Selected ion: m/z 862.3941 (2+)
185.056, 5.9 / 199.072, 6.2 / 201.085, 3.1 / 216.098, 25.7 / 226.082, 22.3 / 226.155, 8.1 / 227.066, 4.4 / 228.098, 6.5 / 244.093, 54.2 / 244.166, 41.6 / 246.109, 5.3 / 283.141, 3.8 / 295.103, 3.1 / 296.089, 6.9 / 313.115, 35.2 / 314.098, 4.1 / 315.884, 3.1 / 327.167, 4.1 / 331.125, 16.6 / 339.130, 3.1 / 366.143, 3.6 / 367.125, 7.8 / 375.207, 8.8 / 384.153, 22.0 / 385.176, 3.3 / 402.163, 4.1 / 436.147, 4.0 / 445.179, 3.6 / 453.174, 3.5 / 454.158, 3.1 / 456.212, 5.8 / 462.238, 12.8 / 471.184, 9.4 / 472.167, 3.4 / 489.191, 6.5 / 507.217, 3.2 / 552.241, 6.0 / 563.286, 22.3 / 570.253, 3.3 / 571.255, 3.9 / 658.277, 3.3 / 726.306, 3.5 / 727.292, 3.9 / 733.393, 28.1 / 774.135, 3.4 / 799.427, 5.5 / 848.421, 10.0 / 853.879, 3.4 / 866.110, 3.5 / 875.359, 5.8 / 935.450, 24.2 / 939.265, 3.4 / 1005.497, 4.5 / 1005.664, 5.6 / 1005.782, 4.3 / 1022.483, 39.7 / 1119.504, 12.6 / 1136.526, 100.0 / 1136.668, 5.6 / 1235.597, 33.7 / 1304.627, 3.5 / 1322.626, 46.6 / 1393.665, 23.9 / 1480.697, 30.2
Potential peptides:
1. NESASVNSSDGLTSMPK, 0.99
Modified residues: none
Chemical formula: C68H114N20O30S
Mass error: +0.4 ppm
Intensity explained: 83%
Cleavages seen: 13 of 16
From protein: SET domain-containing protein 3 (SET3, P36124)
Species: Saccharomyces cerevisiae
Matched peaks: 244.166 -> y2; 375.207 -> y3; 462.238 -> y4; 563.286 -> y5; 733.393 -> y7; 848.421 -> y8; 935.450 -> y9; 1022.483 -> y10; 1136.526 -> y11; 1235.597 -> y12; 1322.626 -> y13; 1393.665 -> y14; 1480.697 -> y15; 244.093 -> b2; 331.125 -> b3; 402.163 -> b4; 489.191 -> b5; 226.155 -> y2-H2O; 1119.504 -> y11-NH3; 1304.627 -> y13-H2O; 226.082 -> b2-H2O; 227.066 -> b2-NH3; 313.115 -> b3-H2O; 314.098 -> b3-NH3; 384.153 -> b4-H2O; 471.184 -> b5-H2O; 472.167 -> b5-NH3; 570.253 -> b6-H2O; 216.098 -> a2; 853.879 -> p-NH3^2+; 228.098 -> int(SAS-H2O); 246.109 -> int(SAS)

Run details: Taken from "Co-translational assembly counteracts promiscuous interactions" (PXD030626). The sample under study is from Saccharomyces cerevisiae. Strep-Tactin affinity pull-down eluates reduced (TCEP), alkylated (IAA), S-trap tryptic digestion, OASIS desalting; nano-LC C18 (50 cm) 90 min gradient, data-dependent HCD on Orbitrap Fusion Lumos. Recorded for this sample: material: affinity pull-down eluate. The enzyme used for digestion was trypsin. The peptides were measured on Orbitrap Fusion Lumos. Fragment m/z values are singly charged equivalents where a charge could be assigned, and as recorded otherwise.